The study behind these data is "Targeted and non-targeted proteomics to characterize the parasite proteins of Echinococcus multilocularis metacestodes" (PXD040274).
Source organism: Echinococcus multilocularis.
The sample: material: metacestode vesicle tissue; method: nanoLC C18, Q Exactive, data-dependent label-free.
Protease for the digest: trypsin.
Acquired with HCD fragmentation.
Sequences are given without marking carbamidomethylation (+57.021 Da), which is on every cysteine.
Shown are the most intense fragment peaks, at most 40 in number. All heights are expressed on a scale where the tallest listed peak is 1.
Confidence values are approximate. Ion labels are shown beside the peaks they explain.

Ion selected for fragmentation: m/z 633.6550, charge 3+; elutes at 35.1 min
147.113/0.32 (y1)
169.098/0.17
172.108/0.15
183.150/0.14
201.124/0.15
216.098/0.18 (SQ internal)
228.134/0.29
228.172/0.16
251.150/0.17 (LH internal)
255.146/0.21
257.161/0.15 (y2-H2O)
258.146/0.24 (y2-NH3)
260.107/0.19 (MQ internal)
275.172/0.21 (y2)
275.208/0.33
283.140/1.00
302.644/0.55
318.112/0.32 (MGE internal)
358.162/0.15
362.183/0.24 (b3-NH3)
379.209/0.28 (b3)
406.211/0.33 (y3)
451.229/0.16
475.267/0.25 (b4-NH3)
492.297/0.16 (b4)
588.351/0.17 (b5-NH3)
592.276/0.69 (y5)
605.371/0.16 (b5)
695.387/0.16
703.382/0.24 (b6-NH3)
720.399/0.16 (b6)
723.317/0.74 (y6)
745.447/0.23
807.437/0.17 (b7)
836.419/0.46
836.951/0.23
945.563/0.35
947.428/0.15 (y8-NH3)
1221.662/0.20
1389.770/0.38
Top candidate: QLHLLDSQQLMGEMQK
Estimated confidence: very high
Precursor mass error: +2.2 ppm | Taxon: Echinococcus multilocularis | Measured neutral mass: 1897.943 Da | Order taken from the database: Q1-H3, Q8-L10, G12-E13